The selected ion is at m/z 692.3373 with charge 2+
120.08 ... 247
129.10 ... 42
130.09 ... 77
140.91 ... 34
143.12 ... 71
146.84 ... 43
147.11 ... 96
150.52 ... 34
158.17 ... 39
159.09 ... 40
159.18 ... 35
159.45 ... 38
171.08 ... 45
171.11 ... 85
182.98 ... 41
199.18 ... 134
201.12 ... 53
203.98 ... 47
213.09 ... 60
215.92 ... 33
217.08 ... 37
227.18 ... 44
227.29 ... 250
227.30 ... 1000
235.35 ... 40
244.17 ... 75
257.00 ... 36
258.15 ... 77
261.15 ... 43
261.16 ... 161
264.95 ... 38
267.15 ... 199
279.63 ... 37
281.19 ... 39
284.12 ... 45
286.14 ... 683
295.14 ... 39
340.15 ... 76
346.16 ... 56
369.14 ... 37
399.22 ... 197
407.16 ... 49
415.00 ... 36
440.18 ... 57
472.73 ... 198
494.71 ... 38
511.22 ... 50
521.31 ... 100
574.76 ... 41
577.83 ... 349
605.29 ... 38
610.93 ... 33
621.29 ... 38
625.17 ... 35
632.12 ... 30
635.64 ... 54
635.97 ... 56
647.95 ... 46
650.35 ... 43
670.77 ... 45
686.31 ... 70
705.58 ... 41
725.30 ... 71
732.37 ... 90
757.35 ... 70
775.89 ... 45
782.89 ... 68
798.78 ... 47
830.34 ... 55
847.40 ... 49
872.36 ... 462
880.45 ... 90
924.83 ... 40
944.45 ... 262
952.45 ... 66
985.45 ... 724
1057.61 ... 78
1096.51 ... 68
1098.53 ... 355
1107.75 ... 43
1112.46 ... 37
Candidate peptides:
1) DGIILC[Cysteinyl]EFINK | 90%
Mods: cysteinylation on C6
Calculated mass: 1382.6574 Da
Share of listed intensity explained: 38%
Backbone bonds with an ion: 7 of 10
Measured neutral mass: 1382.660 Da
Marked peaks: 120.08 imm F; 129.10 y1-H2O; 130.09 y1-NH3; 147.11 y1; 258.15 a3; 261.16 y2; 286.14 b3; 399.22 b4; 521.31 y4; 650.35 y5; 872.36 y6; 985.45 y7; 1098.53 y8

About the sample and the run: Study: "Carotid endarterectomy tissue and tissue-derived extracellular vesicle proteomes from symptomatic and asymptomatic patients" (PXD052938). The sample material stems from Homo sapiens. The digesting enzyme was trypsin. Instrument and fragmentation method: Orbitrap Exploris 480, HCD.